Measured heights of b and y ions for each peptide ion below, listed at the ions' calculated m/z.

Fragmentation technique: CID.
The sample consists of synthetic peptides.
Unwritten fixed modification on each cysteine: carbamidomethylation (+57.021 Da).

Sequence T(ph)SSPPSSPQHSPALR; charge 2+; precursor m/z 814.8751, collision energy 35
456.29 5 y4
543.32 4 y5
588.81 2 y11^2
637.22 100 b6
671.28 5 b13^2
680.38 9 y6
724.25 14 b7
905.50 5 y8
992.53 2 y9
1173.46 1 b11
1176.61 2 y11

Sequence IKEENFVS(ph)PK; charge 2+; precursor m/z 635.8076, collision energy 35
242.19 34 b2
244.17 29 y2
307.66 1 b5^2
329.15 1 y5^2
371.23 14 b3
381.20 4 b6^2
386.18 2 y6^2
411.16 56 y3
430.73 1 b7^2
500.27 16 b4
510.23 13 y4
514.23 10 b8^2
515.22 2 y8^2
579.27 100 y9^2
614.31 10 b5
657.30 11 y5
761.38 13 b6
771.34 30 y6
860.45 49 b7
900.39 17 y7
1027.45 8 b8
1029.43 89 y8
1124.50 1 b9
1157.52 2 y9

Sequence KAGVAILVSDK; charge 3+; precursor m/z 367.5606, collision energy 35
147.11 8 y1
175.09 5 y3^2
200.14 7 b2
214.14 2 b5^2
224.62 8 y4^2
257.16 7 b3
262.14 5 y2
270.68 12 b6^2
281.17 38 y5^2
327.22 37 b7^2
337.71 13 y6^2
349.17 100 y3
356.23 22 b4
376.76 7 b8^2
420.27 5 b9^2
422.76 3 y8^2
427.27 23 b5
448.24 50 y4
451.27 7 y9^2
477.78 7 b10^2
486.79 22 y10^2
540.35 35 b6
561.32 18 y5
653.43 8 b7

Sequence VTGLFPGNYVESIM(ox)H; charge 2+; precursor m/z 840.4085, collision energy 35
371.23 2 b4
503.23 5 y4
518.30 17 b5
581.76 7 y10^2
615.35 1 b6
632.27 4 y5
655.30 10 y11^2
711.84 2 y12^2
731.34 6 y6
740.35 3 y13^2
786.41 3 b8
790.87 5 y14^2
894.40 2 y7
949.48 2 b9
1008.45 2 y8
1048.55 2 b10
1065.47 5 y9
1162.52 100 y10
1177.59 5 b11
1264.62 1 b12
1309.59 14 y11
1524.74 1 b14

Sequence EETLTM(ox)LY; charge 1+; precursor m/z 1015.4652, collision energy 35
360.14 3 b3
442.20 19 y3
473.22 4 b4
543.25 26 y4
574.27 9 b5
656.33 9 y5
721.31 37 b6
757.38 24 y6
834.39 100 b7